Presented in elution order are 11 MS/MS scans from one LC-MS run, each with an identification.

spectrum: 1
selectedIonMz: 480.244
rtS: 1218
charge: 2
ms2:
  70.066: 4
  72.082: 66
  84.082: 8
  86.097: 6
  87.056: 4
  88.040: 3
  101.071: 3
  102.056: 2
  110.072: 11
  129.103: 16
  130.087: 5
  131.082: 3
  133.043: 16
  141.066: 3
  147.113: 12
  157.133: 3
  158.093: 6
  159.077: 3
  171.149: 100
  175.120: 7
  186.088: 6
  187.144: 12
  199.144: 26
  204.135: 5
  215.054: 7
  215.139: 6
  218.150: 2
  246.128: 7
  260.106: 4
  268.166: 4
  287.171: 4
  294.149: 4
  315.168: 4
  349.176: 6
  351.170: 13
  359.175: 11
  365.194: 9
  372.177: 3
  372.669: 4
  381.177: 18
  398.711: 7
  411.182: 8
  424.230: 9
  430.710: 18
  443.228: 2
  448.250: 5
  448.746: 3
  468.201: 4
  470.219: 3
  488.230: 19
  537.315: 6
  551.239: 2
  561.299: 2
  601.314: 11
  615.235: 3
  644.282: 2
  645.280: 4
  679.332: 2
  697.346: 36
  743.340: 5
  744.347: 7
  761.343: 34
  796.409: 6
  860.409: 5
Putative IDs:
  VVC[+57.0215]IHGM[+15.9949]K (prob. 0.99)
Identified fragments: 147.113 [y1], 294.149 [y2], 351.170 [y3], 488.230 [y4], 601.314 [y5], 761.343 [y6], 381.177 [y6++], 860.409 [y7], 430.710 [y7++], 199.144 [b2], 359.175 [b3], 129.103 [y1-H2O], 130.087 [y1-NH3], 287.171 [y3-CH4SO], 424.230 [y4-CH4SO], 470.219 [y4-H2O], 537.315 [y5-CH4SO], 697.346 [y6-CH4SO], 349.176 [y6-CH4SO++], 398.711 [y7-CH4SO++], 171.149 [a2], 260.106 [int. VC[+57.0215]], 411.182 [int. C[+57.0215]IH], 468.201 [int. C[+57.0215]IHG], 72.082 [Imm-V], 84.082 [Imm-K-NH3], 86.097 [Imm-L/I], 110.072 [Imm-H], 133.043 [Imm-C(cam)]

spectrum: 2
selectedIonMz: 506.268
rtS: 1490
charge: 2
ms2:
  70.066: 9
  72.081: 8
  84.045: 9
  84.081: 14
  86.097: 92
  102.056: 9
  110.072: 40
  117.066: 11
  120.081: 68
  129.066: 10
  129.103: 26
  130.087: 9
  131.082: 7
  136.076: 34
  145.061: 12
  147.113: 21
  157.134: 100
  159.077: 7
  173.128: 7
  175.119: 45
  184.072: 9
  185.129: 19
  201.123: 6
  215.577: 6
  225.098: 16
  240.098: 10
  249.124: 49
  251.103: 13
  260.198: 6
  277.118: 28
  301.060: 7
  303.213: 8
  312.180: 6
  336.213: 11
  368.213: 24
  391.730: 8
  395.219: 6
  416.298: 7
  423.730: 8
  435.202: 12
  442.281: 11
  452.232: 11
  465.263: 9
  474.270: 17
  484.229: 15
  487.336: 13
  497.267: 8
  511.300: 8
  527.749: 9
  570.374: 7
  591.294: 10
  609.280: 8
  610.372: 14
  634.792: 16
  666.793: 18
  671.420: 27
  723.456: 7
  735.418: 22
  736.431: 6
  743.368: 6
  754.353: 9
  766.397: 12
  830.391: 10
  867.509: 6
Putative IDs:
  FETM[+15.9949]AIKR (prob. 0.99)
Identified fragments: 175.119 [y1], 303.213 [y2], 416.298 [y3], 487.336 [y4], 735.418 [y6], 368.213 [y6++], 277.118 [b2], 570.374 [y5-CH4SO], 671.420 [y6-CH4SO], 336.213 [y6-CH4SO++], 423.730 [y7-H2O++], 249.124 [a2], 474.270 [precursor-CH4SO++], 497.267 [precursor-H2O++], 84.045 [Imm-E-H2O], 84.081 [Imm-K-NH3], 86.097 [Imm-L/I], 102.056 [Imm-E], 120.081 [Imm-F]
Probable second peptide in the scan: GSGSLVNHIK (2+, m/z 506.28): 145.061 [b2], 147.113 [y1], 260.198 [y2], 511.300 [y4], 610.372 [y5], 723.456 [y6], 867.509 [y8]

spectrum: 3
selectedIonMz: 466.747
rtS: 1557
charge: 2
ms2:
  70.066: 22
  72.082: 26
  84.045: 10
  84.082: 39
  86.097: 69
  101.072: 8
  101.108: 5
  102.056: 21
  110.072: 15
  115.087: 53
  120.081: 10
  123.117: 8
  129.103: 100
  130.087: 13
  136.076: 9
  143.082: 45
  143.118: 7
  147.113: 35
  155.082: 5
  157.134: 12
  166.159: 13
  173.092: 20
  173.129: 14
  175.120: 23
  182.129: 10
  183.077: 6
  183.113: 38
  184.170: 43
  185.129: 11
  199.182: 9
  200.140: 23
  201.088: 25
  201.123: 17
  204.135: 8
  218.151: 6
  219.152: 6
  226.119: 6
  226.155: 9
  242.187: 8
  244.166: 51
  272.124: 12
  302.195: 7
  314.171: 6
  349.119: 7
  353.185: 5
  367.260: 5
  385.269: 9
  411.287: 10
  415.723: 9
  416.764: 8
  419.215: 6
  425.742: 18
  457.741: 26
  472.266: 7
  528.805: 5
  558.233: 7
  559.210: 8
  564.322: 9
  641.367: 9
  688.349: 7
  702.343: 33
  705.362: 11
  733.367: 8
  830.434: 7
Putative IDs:
  QVSM[+15.9949]NLPK (prob. 0.90)
Identified fragments: 147.113 [y1], 244.166 [y2], 705.362 [y6], 353.185 [y6++], 129.103 [y1-H2O], 130.087 [y1-NH3], 226.155 [y2-H2O], 558.233 [b5-H2O], 559.210 [b5-NH3], 101.072 [a1], 200.140 [a2], 457.741 [precursor-H2O++], 349.119 [int. SM[+15.9949]N], 70.066 [Imm-P], 72.082 [Imm-V], 84.045 [Imm-Q-NH3], 84.082 [Imm-K-NH3], 86.097 [Imm-L/I], 101.108 [Imm-K]

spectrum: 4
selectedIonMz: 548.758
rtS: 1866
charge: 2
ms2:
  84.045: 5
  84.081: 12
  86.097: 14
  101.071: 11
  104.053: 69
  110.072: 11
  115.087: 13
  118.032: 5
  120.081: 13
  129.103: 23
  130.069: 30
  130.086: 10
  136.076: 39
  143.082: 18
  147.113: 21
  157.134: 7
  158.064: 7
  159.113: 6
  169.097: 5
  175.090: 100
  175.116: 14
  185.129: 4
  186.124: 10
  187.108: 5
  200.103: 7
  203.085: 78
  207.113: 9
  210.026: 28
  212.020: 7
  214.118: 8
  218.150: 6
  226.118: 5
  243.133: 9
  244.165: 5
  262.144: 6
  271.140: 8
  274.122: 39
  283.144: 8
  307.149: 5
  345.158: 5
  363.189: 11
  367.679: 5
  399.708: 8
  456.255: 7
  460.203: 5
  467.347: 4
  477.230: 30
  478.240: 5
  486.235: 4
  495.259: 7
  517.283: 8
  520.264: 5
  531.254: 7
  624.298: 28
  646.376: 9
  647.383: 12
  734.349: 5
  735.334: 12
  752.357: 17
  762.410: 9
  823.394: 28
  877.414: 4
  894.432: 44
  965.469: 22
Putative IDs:
  MAAAQFNTDK (prob. 0.99)
Identified fragments: 147.113 [y1], 363.189 [y3], 477.230 [y4], 624.298 [y5], 752.357 [y6], 823.394 [y7], 894.432 [y8], 965.469 [y9], 203.085 [b2], 274.122 [b3], 345.158 [b4], 129.103 [y1-H2O], 130.086 [y1-NH3], 460.203 [y4-NH3], 734.349 [y6-H2O], 735.334 [y6-NH3], 367.679 [y6-H2O++], 877.414 [y8-NH3], 175.090 [a2], 115.087 [int. AA-CO], 143.082 [int. AA], 200.103 [int. AQ], 214.118 [int. AAA], 271.140 [int. AAQ], 84.045 [Imm-Q-NH3], 84.081 [Imm-K-NH3], 101.071 [Imm-Q], 104.053 [Imm-M], 120.081 [Imm-F]

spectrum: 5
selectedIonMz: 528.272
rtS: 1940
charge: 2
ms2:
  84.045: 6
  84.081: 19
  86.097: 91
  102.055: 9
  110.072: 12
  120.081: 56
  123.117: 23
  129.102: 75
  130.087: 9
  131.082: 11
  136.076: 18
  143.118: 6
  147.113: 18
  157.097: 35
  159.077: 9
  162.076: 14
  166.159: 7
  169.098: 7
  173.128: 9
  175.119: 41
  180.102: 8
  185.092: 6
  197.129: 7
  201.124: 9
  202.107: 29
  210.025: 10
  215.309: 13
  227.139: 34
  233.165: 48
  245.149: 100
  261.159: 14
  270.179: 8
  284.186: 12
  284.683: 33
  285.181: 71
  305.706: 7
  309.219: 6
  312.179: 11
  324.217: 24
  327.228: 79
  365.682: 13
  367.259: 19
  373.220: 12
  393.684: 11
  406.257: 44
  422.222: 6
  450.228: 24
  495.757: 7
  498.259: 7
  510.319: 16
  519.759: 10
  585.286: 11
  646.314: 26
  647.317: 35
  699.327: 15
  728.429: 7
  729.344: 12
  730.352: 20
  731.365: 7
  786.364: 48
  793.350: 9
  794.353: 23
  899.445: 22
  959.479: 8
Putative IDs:
  GVLSNSWHR (prob. 0.99)
Identified fragments: 175.119 [y1], 312.179 [y2], 498.259 [y3], 585.286 [y4], 699.327 [y5], 786.364 [y6], 393.684 [y6++], 899.445 [y7], 450.228 [y7++], 157.097 [b2], 270.179 [b3], 129.102 [a2], 519.759 [precursor-NH3++], 86.097 [Imm-L/I], 110.072 [Imm-H]

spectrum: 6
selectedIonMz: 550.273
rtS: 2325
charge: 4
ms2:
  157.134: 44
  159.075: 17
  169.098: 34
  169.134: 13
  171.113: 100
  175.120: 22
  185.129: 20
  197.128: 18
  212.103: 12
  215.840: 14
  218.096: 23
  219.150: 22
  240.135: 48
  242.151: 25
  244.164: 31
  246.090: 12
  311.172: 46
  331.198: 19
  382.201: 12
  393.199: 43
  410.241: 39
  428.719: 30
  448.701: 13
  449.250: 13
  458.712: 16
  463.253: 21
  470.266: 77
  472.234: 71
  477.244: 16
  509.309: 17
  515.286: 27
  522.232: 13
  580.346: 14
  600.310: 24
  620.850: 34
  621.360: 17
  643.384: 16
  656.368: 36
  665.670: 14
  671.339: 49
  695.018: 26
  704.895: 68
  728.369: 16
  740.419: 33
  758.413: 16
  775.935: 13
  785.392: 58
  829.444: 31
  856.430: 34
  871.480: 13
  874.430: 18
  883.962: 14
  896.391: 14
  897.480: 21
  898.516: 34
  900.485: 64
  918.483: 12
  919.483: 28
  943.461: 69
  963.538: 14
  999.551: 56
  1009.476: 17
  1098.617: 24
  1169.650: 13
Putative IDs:
  LPEHLTM[+15.9949]GNFVSAGGAHASGTK (prob. 0.90)
Identified fragments: 463.253 [y5], 600.310 [y6], 728.369 [y8], 785.392 [y9], 393.199 [y9++], 856.430 [y10], 428.719 [y10++], 943.461 [y11], 472.234 [y11++], 477.244 [b4], 1009.476 [b9], 449.250 [a4]
Probable second peptide in the scan: VAAPAAAVVAADKPAAEK (3+, m/z 550.65): 171.113 [b2], 242.151 [b3], 410.241 [b5], 515.286 [y5], 829.444 [y8], 900.485 [y9], 999.551 [y10], 1098.617 [y11], 1169.650 [y12]

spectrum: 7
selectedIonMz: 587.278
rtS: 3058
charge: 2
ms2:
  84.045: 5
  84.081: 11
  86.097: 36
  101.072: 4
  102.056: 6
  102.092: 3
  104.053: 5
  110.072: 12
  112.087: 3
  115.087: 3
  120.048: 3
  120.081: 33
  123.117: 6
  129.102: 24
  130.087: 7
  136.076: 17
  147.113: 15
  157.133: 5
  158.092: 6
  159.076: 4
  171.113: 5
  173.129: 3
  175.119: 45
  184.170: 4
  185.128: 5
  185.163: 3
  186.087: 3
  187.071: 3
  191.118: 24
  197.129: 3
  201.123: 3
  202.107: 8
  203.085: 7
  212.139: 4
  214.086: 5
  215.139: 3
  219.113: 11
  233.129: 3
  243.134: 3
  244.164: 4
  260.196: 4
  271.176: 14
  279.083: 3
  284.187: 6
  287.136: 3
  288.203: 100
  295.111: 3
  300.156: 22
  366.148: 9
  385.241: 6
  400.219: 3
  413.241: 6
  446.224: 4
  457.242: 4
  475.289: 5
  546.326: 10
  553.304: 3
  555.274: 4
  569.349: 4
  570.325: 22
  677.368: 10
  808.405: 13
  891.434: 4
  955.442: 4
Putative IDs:
  AFM[+15.9949]MMASQIK (prob. 0.99)
Identified fragments: 147.113 [y1], 260.196 [y2], 475.289 [y4], 546.326 [y5], 677.368 [y6], 808.405 [y7], 955.442 [y8], 219.113 [b2], 366.148 [b3], 129.102 [y1-H2O], 130.087 [y1-NH3], 191.118 [a2], 287.136 [int. ASQ], 400.219 [int. ASQI], 84.045 [Imm-Q-NH3], 84.081 [Imm-K-NH3], 86.097 [Imm-L/I], 101.072 [Imm-Q], 104.053 [Imm-M], 120.081 [Imm-F]

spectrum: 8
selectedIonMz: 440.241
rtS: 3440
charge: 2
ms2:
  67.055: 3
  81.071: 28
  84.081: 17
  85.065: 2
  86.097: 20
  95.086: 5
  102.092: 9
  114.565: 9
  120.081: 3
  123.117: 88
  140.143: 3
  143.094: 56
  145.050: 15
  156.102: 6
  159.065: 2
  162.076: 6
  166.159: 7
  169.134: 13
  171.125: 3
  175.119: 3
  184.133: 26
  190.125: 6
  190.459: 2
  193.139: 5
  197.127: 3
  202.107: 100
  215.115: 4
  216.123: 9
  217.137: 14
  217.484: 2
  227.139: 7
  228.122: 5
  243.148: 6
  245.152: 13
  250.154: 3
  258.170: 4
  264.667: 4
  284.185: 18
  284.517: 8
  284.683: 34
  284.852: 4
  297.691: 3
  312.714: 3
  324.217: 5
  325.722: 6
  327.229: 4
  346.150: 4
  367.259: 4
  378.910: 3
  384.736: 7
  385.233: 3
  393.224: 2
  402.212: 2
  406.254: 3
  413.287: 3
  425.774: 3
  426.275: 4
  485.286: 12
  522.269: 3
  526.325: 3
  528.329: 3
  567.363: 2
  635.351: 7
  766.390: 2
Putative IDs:
  IMLEFAR (prob. 0.90)
Identified fragments: 175.119 [y1], 393.224 [y3], 522.269 [y4], 635.351 [y5], 766.390 [y6], 217.137 [a2], 86.097 [Imm-L/I], 120.081 [Imm-F]

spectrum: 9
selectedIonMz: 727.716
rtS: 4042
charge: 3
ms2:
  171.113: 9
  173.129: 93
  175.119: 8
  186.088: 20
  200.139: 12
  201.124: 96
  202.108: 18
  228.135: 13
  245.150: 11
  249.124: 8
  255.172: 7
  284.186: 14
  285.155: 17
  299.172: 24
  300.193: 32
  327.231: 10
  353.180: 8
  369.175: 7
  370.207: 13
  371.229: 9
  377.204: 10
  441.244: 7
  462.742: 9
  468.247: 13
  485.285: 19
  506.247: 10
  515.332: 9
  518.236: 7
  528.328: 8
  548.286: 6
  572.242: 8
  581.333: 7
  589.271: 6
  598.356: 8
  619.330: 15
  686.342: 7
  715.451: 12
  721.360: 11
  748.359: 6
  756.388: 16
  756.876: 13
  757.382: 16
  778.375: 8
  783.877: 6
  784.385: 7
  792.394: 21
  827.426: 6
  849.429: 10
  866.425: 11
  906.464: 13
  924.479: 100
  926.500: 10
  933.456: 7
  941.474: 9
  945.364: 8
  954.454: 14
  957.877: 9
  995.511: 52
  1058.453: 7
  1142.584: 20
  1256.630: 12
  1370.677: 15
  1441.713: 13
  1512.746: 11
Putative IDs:
  SLVANLAAANNFAPAHLETEK (prob. 0.99)
Identified fragments: 377.204 [y3], 506.247 [y4], 619.330 [y5], 756.388 [y6], 827.426 [y7], 924.479 [y8], 462.742 [y8++], 995.511 [y9], 1142.584 [y10], 1256.630 [y11], 1370.677 [y12], 1441.713 [y13], 721.360 [y13++], 1512.746 [y14], 756.876 [y14++], 792.394 [y15++], 941.474 [y18++], 201.124 [b2], 300.193 [b3], 371.229 [b4], 598.356 [b6], 906.464 [y8-H2O], 748.359 [y14-NH3++], 783.877 [y15-NH3++], 468.247 [b5-NH3], 581.333 [b6-NH3], 173.129 [a2], 171.113 [int. VA], 186.088 [int. AN], 200.139 [int. NL-CO], 228.135 [int. NL], 285.155 [int. VAN], 299.172 [int. ANL], 370.207 [int. ANLA], 548.286 [int. PAHLE], 757.382 [y14++ isotope], 784.385 [y15-NH3++ isotope]

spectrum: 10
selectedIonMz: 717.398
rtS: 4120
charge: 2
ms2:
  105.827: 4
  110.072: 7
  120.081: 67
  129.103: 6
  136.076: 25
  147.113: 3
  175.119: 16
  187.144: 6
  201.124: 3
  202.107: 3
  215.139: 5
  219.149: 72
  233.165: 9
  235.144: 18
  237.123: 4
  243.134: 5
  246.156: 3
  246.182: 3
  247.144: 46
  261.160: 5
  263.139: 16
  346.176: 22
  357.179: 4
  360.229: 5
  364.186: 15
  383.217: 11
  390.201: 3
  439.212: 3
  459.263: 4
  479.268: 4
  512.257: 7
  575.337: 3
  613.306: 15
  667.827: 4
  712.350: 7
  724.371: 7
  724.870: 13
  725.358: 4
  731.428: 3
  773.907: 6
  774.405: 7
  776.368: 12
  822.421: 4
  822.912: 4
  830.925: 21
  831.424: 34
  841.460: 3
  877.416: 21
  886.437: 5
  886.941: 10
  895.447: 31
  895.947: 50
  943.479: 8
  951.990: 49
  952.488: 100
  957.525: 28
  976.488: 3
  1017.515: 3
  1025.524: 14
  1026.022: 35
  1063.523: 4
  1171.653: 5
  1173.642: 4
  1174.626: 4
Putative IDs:
  YVTIPEGVTIDVK (prob. 0.99)
Identified fragments: 147.113 [y1], 246.182 [y2], 575.337 [y5], 731.428 [y7], 957.525 [y9], 479.268 [y9++], 1171.653 [y11], 263.139 [b2], 364.186 [b3], 129.103 [y1-H2O], 346.176 [b3-H2O], 459.263 [b4-H2O], 235.144 [a2], 136.076 [Imm-Y]
Probable second peptide in the scan: VFLENVIRDSVTYTEHAR (3+, m/z 717.04): 175.119 [y1], 246.156 [y2], 247.144 [b2], 360.229 [b3], 383.217 [y3], 512.257 [y4], 613.306 [y5], 776.368 [y6], 877.416 [y7], 976.488 [y8], 1063.523 [y9]

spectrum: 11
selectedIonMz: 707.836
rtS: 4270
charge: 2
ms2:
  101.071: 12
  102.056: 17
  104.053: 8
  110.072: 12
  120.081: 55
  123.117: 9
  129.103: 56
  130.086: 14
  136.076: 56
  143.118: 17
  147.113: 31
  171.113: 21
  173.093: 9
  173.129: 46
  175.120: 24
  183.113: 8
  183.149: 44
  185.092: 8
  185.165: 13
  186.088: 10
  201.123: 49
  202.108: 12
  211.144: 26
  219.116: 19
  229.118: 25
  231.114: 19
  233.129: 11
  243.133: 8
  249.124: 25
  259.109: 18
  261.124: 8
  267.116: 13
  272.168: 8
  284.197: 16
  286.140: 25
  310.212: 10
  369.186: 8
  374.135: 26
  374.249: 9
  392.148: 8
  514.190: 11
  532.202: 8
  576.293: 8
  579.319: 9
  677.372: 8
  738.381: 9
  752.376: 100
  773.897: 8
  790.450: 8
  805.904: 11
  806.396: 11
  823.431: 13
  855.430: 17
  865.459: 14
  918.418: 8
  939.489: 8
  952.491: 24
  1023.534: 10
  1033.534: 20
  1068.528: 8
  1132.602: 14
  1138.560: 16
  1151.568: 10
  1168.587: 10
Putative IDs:
  EFDASIPYMVSR (prob. 0.99)
Identified fragments: 175.120 [y1], 752.376 [y6], 865.459 [y7], 952.491 [y8], 1023.534 [y9], 1138.560 [y10], 392.148 [b3], 259.109 [b2-H2O], 374.135 [b3-H2O], 532.202 [b5-H2O], 102.056 [a1], 249.124 [a2], 104.053 [Imm-M], 120.081 [Imm-F], 136.076 [Imm-Y]

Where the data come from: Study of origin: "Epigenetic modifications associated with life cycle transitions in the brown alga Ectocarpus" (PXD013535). The sample material stems from Ectocarpus siliculosus. Histones acid-extracted from isolated nuclei, TCA-precipitated, separated on 14% SDS-PAGE; bands excised and digested with trypsin/LysC (or chymotrypsin, ArgC, elastase); nanoLC-MS/MS on Q Exactive HF-X or TripleTOF 6600, Mascot search. Sample details: strain: Ec32; material: histones from isolated nuclei; extract: acid-extracted histones, SDS-PAGE gel band, protease digest. Protease used: trypsin. The mass spectrometer used was Q Exactive HF-X, with HCD as the fragmentation method.